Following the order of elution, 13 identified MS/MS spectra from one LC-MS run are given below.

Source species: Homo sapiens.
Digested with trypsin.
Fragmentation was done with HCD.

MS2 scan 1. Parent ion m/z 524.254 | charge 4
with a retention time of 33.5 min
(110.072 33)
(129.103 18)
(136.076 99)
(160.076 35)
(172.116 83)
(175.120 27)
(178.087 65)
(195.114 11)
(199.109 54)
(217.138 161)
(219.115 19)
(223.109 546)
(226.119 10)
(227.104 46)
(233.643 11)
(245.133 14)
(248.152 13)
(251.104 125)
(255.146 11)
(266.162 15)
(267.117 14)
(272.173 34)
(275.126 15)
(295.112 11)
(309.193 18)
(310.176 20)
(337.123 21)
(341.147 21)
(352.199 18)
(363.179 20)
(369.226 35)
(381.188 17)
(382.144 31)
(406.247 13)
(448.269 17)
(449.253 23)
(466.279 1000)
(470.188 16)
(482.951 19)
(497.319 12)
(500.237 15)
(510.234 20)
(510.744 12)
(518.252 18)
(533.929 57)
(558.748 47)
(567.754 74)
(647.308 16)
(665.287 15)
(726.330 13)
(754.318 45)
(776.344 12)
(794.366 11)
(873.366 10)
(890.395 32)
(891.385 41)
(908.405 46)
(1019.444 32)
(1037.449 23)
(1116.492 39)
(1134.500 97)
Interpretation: SYMIPENEFHHKDPPPR
Reliability: fairly high
Mods: none
Formula: C94H136N26O27S
Source protein: THO complex subunit 2 (THOC2, Q8NI27)
Order not shown by the fragments: S1-Y2, P5-D13
Peak assignments:
110.072: imm H
136.076: imm Y
175.120: y1
195.114: PP internal
199.109: PE-CO internal
217.138: MI-CO internal
223.109: a2
227.104: PE internal
233.643: y4^2
245.133: MI internal
251.104: b2
255.146: y2-NH3
266.162: HK internal
267.117: YM-CO internal
272.173: y2
275.126: HH internal
295.112: YM internal
341.147: PEN internal
352.199: y3-NH3
369.226: y3
381.188: HKD internal
382.144: b3
448.269: y4-H2O
449.253: y4-NH3
466.279: y4
470.188: PENE internal
518.252: HHKD internal
533.929: y13^3
754.318: PENEFH internal

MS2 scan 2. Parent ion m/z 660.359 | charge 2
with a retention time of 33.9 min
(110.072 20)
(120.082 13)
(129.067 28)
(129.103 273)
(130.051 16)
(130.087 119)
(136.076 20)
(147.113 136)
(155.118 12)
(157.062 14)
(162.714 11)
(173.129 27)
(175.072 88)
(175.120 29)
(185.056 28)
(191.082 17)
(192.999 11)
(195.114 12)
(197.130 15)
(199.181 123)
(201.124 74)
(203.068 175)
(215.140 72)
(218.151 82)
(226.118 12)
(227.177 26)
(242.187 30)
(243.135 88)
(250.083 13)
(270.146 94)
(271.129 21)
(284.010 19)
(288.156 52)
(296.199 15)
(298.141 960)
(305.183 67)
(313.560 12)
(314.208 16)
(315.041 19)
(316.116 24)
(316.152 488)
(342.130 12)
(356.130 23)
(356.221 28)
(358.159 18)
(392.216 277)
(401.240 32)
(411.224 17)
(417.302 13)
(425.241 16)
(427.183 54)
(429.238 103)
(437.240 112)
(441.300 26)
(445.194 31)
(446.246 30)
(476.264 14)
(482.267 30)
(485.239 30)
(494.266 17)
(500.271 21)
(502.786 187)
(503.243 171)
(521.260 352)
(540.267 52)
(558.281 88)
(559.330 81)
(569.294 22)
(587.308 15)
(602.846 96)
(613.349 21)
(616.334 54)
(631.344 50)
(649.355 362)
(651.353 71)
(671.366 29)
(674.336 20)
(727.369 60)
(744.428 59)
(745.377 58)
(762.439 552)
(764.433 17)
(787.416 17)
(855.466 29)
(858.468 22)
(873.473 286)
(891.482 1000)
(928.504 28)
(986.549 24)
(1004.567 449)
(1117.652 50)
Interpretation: DSLIELKESSAK
Reliability: high
Mods: none
Formula: C56H98N14O22
Source protein: THO complex subunit 2 (THOC2, Q8NI27)
Order not shown by the fragments: none
Peak assignments:
129.103: y1-H2O
130.087: y1-NH3
147.113: y1
175.072: a2
185.056: b2-H2O
199.181: LI-CO internal
201.124: y2-NH3
203.068: b2
215.140: IE-CO internal
218.151: y2
227.177: LI internal
242.187: LK internal
243.135: IE internal
288.156: a3
296.199: SLI-H2O internal
298.141: b3-H2O
305.183: y3
314.208: SLI internal
316.152: b3
356.221: LIE internal
392.216: y4
401.240: a4
411.224: b4-H2O
429.238: b4
437.240: y8-H2O^2
446.246: y8^2
500.271: ELKE internal
502.786: y9^2
521.260: y5
540.267: b5-H2O
558.281: b5
559.330: y10^2
587.308: b11^2
602.846: y11^2
631.344: y6-H2O
649.355: y6
651.353: prec-H2O^2
671.366: b6
744.428: y7-H2O
762.439: y7
873.473: y8-H2O
891.482: y8
928.504: b8
986.549: y9-H2O
1004.567: y9
1117.652: y10

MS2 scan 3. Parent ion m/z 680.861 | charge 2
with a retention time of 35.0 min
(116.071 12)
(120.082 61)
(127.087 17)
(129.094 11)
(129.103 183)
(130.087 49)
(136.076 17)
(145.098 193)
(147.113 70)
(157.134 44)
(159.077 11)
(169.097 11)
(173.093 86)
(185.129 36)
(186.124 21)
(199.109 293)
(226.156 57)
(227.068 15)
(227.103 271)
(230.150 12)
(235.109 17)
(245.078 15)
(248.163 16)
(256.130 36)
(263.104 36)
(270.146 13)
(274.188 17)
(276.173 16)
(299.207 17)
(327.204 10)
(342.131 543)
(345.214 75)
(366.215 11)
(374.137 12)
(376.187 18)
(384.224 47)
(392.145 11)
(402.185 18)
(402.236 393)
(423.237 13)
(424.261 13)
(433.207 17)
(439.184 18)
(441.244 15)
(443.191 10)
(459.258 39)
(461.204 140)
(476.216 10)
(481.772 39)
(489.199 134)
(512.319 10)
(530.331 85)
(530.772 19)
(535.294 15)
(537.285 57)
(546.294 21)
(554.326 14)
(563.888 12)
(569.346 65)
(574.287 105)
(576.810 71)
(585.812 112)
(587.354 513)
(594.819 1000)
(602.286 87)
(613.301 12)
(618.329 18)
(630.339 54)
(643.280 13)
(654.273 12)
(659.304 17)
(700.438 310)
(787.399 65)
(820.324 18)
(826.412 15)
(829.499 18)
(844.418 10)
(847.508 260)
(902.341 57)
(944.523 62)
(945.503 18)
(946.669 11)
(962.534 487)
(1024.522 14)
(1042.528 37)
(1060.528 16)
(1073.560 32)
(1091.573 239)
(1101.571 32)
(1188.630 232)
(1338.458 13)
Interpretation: TAPEDFLGKGPTK
Reliability: high
Mods: none
Formula: C61H97N15O20
Source protein: THO complex subunit 1 (THOC1, Q96FV9)
Order not shown by the fragments: none
Peak assignments:
120.082: imm F
129.103: y1-H2O
130.087: y1-NH3
145.098: a2
147.113: y1
169.097: AP internal
173.093: b2
186.124: GK internal
199.109: PT internal
227.068: ED-H2O internal
227.103: PE internal
230.150: y2-H2O
235.109: DF-CO internal
245.078: ED internal
248.163: y2
256.130: GPT internal
263.104: DF internal
270.146: b3
299.207: LGK internal
327.204: y3-H2O
342.131: PED internal
345.214: y3
374.137: EDF-H2O internal
376.187: DFL internal
384.224: y4-H2O
392.145: EDF internal
402.236: y4
424.261: y8^2
433.207: DFLG internal
481.772: y9^2
489.199: PEDF internal
512.319: y5-H2O
530.331: y5
537.285: y10-H2O^2
546.294: y10^2
569.346: y6-H2O
585.812: y11-H2O^2
587.354: y6
594.819: y11^2
602.286: PEDFL internal
630.339: y12^2
643.280: b6-H2O
659.304: PEDFLG internal
700.438: y7
829.499: y8-H2O
847.508: y8
944.523: y9-H2O
945.503: y9-NH3
962.534: y9
1073.560: y10-H2O
1091.573: y10
1188.630: y11

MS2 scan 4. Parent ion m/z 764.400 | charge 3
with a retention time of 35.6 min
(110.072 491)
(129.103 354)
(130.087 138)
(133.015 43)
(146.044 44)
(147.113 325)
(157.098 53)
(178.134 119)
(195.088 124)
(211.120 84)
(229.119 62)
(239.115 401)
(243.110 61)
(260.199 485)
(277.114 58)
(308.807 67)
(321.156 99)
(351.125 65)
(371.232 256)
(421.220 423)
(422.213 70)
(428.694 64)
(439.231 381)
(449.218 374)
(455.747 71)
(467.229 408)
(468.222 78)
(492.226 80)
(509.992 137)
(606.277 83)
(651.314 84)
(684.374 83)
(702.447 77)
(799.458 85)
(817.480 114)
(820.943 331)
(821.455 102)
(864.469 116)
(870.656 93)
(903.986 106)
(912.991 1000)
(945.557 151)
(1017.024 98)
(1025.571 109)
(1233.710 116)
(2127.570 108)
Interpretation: IDTHPSPSHSSTVKDSLIELK
Reliability: fairly high
Mods: none
Formula: C99H163N27O35
Source protein: THO complex subunit 2 (THOC2, Q8NI27)
Order not shown by the fragments: I1-D2, T3-H4, P7-V13, S16-E19
Peak assignments:
110.072: imm H
129.103: y1-H2O
130.087: y1-NH3
147.113: y1
211.120: TH-CO internal
229.119: b2
239.115: TH internal
260.199: y2
371.232: y3-H2O
439.231: a4
449.218: b4-H2O
467.229: b4
651.314: b6
702.447: y6
799.458: y7-H2O
817.480: y7
820.943: y15^2
864.469: y16^2
903.986: y17-H2O^2
912.991: y17^2
945.557: y8

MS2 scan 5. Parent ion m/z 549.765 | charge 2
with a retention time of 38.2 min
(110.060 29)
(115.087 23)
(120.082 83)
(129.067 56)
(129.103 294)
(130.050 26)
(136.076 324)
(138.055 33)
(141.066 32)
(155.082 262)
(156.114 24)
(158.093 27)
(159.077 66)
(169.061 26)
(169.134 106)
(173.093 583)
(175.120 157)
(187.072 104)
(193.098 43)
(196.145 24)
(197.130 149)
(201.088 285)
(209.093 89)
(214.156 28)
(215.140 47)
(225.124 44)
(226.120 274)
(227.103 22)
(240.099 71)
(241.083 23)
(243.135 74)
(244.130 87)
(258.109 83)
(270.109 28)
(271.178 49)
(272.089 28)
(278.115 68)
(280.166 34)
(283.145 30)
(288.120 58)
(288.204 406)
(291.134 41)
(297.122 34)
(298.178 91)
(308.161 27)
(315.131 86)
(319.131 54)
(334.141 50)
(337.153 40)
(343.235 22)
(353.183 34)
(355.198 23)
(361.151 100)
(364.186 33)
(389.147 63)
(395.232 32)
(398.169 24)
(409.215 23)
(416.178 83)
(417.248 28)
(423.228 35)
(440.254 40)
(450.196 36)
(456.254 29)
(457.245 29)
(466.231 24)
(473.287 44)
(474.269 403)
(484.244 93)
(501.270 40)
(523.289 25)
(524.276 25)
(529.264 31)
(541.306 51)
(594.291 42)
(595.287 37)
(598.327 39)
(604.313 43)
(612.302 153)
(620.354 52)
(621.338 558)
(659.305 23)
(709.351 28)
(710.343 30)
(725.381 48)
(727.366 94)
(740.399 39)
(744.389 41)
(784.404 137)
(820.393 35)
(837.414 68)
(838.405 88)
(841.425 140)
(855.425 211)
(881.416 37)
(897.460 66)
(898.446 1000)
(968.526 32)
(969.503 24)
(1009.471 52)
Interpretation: AEGGYFGQ(deam)IR
Reliability: high
Mods: deamidation on Q8
Formula: C49H71N13O16
Source protein: THO complex subunit 2 (THOC2, Q8NI27)
Order not shown by the fragments: A1-E2
Peak assignments:
120.082: imm F
136.076: imm Y
158.093: y1-NH3
159.077: EG-CO internal
169.061: EG-H2O internal
173.093: a2
175.120: y1
187.072: EG internal
201.088: b2
215.140: Q(deam)I-CO internal
240.099: b3-H2O
243.135: Q(deam)I internal
258.109: b3
271.178: y2-NH3
278.115: GGY internal
288.204: y2
297.122: b4-H2O
315.131: b4
334.141: FGQ(deam) internal
417.248: y3
457.245: y4-NH3
474.269: y4
604.313: y5-NH3
621.338: y5
784.404: y6
841.425: y7
881.416: y8-NH3
898.446: y8
1009.471: y9-H2O

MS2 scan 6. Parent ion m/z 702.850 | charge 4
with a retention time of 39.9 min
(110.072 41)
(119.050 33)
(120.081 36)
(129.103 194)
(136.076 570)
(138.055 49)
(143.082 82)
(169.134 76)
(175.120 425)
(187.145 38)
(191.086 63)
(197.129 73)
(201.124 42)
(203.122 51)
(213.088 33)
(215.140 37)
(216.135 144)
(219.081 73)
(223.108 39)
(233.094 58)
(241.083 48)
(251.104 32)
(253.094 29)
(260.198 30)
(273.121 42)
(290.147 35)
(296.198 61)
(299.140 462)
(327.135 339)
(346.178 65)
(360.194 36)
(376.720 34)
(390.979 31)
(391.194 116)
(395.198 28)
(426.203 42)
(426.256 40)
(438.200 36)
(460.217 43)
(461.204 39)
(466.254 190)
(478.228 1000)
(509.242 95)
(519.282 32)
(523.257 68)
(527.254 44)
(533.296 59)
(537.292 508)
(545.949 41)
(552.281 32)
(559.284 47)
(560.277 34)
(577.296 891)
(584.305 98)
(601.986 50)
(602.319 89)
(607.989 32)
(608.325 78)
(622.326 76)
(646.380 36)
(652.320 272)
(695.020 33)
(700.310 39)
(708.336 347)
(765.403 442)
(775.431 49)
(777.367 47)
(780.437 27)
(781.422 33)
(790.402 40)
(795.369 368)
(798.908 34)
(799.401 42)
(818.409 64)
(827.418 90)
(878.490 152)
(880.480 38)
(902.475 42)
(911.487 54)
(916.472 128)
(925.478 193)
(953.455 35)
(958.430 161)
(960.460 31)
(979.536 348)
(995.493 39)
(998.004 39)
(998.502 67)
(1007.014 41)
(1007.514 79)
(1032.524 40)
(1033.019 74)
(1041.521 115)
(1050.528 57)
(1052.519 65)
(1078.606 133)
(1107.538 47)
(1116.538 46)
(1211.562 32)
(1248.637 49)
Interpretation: EESKKPVVTFQAHDGPVYSMVSTDR as its M+1 isotope
Reliability: fairly high
Mods: none
Formula: C122H191N33O41S
Source protein: THO complex subunit 6 (THOC6, Q86W42)
Order not shown by the fragments: E1-K5, P6-D14
Peak assignments:
110.072: imm H
120.081: imm F
136.076: imm Y
169.134: PV-CO internal
175.120: y1
191.086: SM-CO internal
197.129: PV internal
201.124: VT internal
216.135: SK internal
219.081: SM internal
223.108: YS-CO internal
233.094: YS-H2O internal
241.083: b2-H2O
251.104: YS internal
253.094: HD internal
273.121: y2-NH3
290.147: y2
296.198: PVV internal
360.194: PVY internal
391.194: y3
460.217: y4-H2O
461.204: y4-NH3
478.228: y4
559.284: y5-H2O
560.277: y5-NH3
577.296: y5
584.305: b16^3
602.319: b5
708.336: y6
777.367: y7-H2O
780.437: b7-H2O
781.422: b7-NH3
790.402: b14-NH3^2
795.369: y7
798.908: b14^2
818.409: b15-H2O^2
827.418: b15^2
880.480: b8-NH3
916.472: b17-H2O^2
925.478: b17^2
958.430: y8
998.004: b18-H2O^2
998.502: b18-NH3^2
1007.014: b18^2
1007.514: b18^2 isotope
1041.521: b19-H2O^2
1050.528: b19^2
1107.538: b20-NH3^2

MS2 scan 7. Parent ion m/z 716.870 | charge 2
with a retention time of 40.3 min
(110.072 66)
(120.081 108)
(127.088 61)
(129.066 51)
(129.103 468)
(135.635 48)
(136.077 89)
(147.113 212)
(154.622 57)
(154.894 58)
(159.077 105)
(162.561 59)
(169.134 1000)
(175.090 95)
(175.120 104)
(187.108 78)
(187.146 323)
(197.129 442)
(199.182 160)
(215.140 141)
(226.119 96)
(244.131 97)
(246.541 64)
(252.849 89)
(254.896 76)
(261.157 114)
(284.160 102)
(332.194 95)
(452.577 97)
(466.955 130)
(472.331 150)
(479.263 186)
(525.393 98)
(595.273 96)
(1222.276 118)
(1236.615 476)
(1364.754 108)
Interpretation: PVTGEQ(deam)IEVFANK
Reliability: fairly high
Mods: deamidation on Q6
Formula: C64H101N15O22
Source protein: THO complex subunit 1 (THOC1, Q96FV9)
Order not shown by the fragments: P1-V2, T3-V9
Peak assignments:
120.081: imm F
129.103: y1-H2O
147.113: y1
159.077: TG internal
169.134: a2
197.129: b2
244.131: y2-NH3
261.157: y2
332.194: y3
479.263: y4
595.273: b6-H2O
1236.615: y11

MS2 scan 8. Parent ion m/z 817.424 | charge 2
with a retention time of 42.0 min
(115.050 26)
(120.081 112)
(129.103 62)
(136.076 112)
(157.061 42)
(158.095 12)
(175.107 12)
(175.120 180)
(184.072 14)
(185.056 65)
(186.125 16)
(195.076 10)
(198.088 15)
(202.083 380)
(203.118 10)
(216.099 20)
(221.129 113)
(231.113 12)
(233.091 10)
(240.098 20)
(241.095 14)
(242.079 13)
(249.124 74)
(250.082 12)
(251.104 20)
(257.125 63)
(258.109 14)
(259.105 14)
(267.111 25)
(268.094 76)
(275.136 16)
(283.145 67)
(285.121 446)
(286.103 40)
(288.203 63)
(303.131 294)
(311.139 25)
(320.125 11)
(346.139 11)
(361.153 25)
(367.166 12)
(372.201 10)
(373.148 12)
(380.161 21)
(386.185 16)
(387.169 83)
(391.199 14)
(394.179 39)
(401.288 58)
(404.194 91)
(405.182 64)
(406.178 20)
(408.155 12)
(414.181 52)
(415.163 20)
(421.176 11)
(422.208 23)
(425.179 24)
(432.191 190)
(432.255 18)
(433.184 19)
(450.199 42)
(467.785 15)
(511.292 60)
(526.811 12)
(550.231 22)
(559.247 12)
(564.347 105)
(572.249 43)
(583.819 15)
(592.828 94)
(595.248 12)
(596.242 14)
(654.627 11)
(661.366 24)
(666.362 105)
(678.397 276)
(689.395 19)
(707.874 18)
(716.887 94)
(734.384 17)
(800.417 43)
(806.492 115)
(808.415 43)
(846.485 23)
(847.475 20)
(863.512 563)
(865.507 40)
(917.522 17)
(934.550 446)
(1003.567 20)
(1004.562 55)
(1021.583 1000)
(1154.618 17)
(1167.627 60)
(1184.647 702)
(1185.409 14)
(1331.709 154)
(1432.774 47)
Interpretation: SNTFYSAGKNYLLR
Reliability: high
Mods: none
Formula: C74H112N20O22
Source protein: THO complex subunit 1 (THOC1, Q96FV9)
Order not shown by the fragments: S1-N2
Peak assignments:
120.081: imm F
136.076: imm Y
158.095: y1-NH3
175.120: y1
184.072: b2-H2O
185.056: b2-NH3
186.125: GK internal
198.088: NT-H2O internal
202.083: b2
216.099: NT internal
221.129: TF-CO internal
231.113: TF-H2O internal
233.091: YS-H2O internal
249.124: TF internal
251.104: YS internal
275.136: a3
283.145: FY-CO internal
285.121: b3-H2O
286.103: b3-NH3
288.203: y2
303.131: b3
311.139: FY internal
391.199: NYL internal
401.288: y3
422.208: a4
432.191: b4-H2O
450.199: b4
511.292: y9^2
564.347: y4
583.819: y10-H2O^2
592.828: y10^2
595.248: b5-H2O
596.242: b5-NH3
661.366: y5-NH3
666.362: y11^2
678.397: y5
707.874: y12-H2O^2
716.887: y12^2
806.492: y6
808.415: prec-H2O^2
846.485: y7-NH3
863.512: y7
917.522: y8-NH3
934.550: y8
1003.567: y9-H2O
1004.562: y9-NH3
1021.583: y9
1167.627: y10-NH3
1184.647: y10
1331.709: y11
1432.774: y12

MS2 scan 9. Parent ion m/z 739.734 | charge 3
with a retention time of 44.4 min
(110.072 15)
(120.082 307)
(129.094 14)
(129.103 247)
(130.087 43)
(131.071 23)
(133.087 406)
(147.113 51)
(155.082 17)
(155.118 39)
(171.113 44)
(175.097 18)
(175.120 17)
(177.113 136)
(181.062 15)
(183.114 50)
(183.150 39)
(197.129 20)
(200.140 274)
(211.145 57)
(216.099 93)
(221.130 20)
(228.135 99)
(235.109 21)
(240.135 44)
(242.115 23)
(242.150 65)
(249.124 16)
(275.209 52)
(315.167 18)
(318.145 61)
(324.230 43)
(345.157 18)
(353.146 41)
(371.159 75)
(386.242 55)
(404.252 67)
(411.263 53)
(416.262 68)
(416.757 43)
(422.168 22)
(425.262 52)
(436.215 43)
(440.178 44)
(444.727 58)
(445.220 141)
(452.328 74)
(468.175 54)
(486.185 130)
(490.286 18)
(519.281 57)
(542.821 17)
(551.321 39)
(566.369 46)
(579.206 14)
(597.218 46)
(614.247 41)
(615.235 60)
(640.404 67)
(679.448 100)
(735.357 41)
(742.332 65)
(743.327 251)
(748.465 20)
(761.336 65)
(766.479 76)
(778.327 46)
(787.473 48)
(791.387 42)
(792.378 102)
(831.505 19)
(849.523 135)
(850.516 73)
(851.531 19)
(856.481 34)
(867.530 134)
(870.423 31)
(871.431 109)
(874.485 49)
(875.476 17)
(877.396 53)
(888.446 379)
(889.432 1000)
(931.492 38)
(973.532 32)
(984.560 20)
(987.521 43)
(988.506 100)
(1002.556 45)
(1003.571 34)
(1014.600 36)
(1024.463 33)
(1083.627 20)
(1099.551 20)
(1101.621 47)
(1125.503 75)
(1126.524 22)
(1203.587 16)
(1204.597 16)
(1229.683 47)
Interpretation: NIKPLLSTFSQVPGSEN(deam)EKK
Reliability: high
Mods: deamidation on N17
Formula: C98H161N25O33
Source protein: THO complex subunit 1 (THOC1, Q96FV9)
Order not shown by the fragments: N1-I2, P4-L5, S15-E16
Peak assignments:
120.082: imm F
129.103: y1-H2O
130.087: y1-NH3
147.113: y1
155.082: PG internal
183.150: PL-CO internal
197.129: VP internal
200.140: a2
211.145: PL internal
216.099: SQ internal
221.130: TF-CO internal
228.135: b2
235.109: FS internal
242.115: PGS internal
249.124: TF internal
275.209: y2
315.167: SQV internal
324.230: PLL internal
371.159: PGSE internal
386.242: y3-H2O
404.252: y3
411.263: PLLS internal
425.262: b8-H2O^2
436.215: y8-H2O^2
445.220: y8^2
452.328: IKPL internal
486.185: PGSEN(deam) internal
519.281: y4
551.321: b10^2
566.369: b5
679.448: b6
735.357: y6
748.465: b7-H2O
766.479: b7
792.378: y7
849.523: b8-H2O
850.516: b8-NH3
867.530: b8
871.431: y8-H2O
889.432: y8
931.492: y17^2
988.506: y9
1014.600: b9
1083.627: b10-H2O
1101.621: b10
1203.587: y11
1204.597: y11 isotope
1229.683: b11

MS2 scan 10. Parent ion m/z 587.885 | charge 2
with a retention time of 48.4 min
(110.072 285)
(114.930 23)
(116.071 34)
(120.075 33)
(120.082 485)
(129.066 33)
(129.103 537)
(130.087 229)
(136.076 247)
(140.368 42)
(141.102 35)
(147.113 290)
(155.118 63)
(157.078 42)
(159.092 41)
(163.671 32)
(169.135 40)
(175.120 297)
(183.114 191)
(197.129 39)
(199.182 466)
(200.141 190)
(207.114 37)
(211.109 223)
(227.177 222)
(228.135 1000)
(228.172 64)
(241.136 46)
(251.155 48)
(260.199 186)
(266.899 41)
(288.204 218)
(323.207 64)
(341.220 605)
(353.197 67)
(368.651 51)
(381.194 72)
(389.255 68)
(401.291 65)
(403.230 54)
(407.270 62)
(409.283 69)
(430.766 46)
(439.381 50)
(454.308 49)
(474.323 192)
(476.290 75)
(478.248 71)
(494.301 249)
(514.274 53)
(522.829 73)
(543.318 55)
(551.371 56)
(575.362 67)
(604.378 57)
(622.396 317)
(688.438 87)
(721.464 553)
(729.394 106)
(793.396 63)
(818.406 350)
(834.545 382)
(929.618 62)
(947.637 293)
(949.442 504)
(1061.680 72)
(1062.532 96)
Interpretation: INLLVKSFIK
Reliability: high
Mods: none
Formula: C57H99N13O13
Source protein: THO complex subunit 7 (THOC7, Q6I9Y2)
Order not shown by the fragments: none
Peak assignments:
120.082: imm F
129.103: y1-H2O
130.087: y1-NH3
147.113: y1
199.182: LL-CO internal
200.141: a2
211.109: b2-NH3
227.177: LL internal
228.135: b2
228.172: VK internal
260.199: y2
323.207: b3-H2O
341.220: b3
389.255: y3-H2O
407.270: y3
454.308: b4
474.323: y8^2
476.290: y4-H2O
494.301: y4
522.829: y9-NH3^2
604.378: y5-H2O
622.396: y5
721.464: y6
834.545: y7
929.618: y8-H2O
947.637: y8
1061.680: y9

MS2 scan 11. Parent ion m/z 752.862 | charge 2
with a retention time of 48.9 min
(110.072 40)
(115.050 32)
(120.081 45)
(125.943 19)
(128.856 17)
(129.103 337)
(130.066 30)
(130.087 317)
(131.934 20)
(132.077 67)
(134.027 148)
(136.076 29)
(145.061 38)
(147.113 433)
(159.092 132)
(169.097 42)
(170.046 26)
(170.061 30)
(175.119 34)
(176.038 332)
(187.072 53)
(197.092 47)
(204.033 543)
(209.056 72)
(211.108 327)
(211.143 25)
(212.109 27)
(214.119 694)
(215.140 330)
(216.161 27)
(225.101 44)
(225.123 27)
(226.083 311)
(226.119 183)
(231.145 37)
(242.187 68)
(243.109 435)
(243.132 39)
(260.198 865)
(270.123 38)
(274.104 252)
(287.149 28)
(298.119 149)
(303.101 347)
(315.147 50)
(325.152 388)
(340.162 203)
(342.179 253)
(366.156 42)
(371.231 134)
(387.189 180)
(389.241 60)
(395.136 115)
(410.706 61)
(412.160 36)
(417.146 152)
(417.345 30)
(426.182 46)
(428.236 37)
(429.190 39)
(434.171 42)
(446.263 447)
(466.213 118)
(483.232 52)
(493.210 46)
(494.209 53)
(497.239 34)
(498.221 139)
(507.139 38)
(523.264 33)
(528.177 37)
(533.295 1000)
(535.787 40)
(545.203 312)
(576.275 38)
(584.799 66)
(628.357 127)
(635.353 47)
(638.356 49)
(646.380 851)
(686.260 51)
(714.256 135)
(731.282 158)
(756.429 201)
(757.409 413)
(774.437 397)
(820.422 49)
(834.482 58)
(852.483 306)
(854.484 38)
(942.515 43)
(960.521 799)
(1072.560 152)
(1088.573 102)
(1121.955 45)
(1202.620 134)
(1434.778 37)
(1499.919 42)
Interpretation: (carb)-C(cam)VNQWQLSGELK
Reliability: fairly high
Mods: carbamylation on the N-terminus and carbamidomethylation on C1
Formula: C64H101N19O21S
Source protein: THO complex subunit 6 (THOC6, Q86W42)
Order not shown by the fragments: C1-V2
Peak assignments:
129.103: y1-H2O
130.087: y1-NH3
145.061: SG internal
147.113: y1
159.092: imm W
187.072: GE internal
214.119: VN internal
242.187: y2-H2O
243.109: NQ internal
260.198: y2
274.104: SGE internal
287.149: QW-CO internal
315.147: QW internal
342.179: VNQ internal
371.231: y3-H2O
387.189: LSGE internal
389.241: y3
429.190: NQW internal
446.263: y4
533.295: y5
535.787: y9-H2O^2
646.380: y6
756.429: y7-H2O
757.409: y7-NH3
774.437: y7
942.515: y8-H2O
960.521: y8
1088.573: y9
1202.620: y10

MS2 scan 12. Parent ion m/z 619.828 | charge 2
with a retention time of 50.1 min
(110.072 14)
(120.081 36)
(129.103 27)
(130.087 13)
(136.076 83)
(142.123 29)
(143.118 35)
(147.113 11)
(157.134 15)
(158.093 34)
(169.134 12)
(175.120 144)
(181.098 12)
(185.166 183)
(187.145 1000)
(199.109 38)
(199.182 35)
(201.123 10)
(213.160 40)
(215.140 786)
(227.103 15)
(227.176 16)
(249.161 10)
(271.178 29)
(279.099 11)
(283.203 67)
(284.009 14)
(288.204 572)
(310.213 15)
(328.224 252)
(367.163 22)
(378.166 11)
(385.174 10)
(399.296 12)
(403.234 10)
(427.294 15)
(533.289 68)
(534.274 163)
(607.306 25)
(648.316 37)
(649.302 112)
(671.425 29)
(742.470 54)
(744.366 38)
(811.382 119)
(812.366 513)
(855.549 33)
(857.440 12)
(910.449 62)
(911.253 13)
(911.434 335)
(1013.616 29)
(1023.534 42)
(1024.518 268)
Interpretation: TLLVYDMN(deam)LR
Reliability: high
Mods: deamidation on N8
Formula: C55H91N13O17S
Source protein: THO complex subunit 7 (THOC7, Q6I9Y2)
Order not shown by the fragments: T1-L2
Peak assignments:
136.076: imm Y
158.093: y1-NH3
175.120: y1
185.166: LV-CO internal
187.145: a2
199.182: LL-CO internal
213.160: LV internal
215.140: b2
227.176: LL internal
271.178: y2-NH3
279.099: YD internal
288.204: y2
310.213: b3-H2O
328.224: b3
378.166: VYD internal
399.296: a4
403.234: y3
427.294: b4
534.274: y4
649.302: y5
812.366: y6
911.434: y7
1024.518: y8

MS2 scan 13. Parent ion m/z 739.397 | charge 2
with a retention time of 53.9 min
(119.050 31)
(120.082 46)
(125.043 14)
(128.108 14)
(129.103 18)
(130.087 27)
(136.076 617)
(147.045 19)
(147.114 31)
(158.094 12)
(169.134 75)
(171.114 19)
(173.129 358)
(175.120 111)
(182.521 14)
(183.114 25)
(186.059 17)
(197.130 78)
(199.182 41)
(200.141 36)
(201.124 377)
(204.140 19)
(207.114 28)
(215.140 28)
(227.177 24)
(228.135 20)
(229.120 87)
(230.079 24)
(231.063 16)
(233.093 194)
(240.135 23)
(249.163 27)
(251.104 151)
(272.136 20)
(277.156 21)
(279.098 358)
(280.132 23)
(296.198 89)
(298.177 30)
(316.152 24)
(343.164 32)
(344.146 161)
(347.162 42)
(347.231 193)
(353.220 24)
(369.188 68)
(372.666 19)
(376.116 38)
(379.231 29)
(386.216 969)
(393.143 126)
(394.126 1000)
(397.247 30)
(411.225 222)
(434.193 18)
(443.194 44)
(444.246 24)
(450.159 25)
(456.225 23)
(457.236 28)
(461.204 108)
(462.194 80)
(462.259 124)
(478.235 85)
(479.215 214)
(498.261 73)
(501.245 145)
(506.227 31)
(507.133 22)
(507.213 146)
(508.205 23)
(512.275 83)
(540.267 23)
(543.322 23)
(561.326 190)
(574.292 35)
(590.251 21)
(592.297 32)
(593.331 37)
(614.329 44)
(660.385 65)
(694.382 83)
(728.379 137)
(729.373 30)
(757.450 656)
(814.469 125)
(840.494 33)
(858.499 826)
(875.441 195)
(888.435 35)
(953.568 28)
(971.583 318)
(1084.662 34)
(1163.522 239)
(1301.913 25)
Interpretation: YDN(deam)LITPVVDSLK
Reliability: high
Mods: deamidation on N3
Formula: C67H108N14O23
Source protein: THO complex subunit 2 (THOC2, Q8NI27)
Order not shown by the fragments: Y1-D2, P7-V8, S11-L12
Peak assignments:
129.103: y1-H2O
130.087: y1-NH3
136.076: imm Y
147.114: y1
169.134: PV-CO internal
173.129: SL-CO internal
183.114: SL-H2O internal
197.130: PV internal
199.182: LI-CO internal
201.124: SL internal
215.140: IT internal
227.177: LI internal
229.120: N(deam)L internal
231.063: DN(deam) internal
251.104: a2
279.098: b2
296.198: PVV internal
298.177: TPV internal
316.152: DSL internal
344.146: DN(deam)L internal
347.231: y3
376.116: b3-H2O
379.231: y7^2
394.126: b3
397.247: TPVV internal
411.225: PVVD internal
444.246: y4-H2O
462.259: y4
479.215: a4
498.261: PVVDS internal
507.213: b4
543.322: y5-H2O
561.326: y5
757.450: y7
840.494: y8-H2O
858.499: y8
953.568: y9-H2O
971.583: y9
1084.662: y10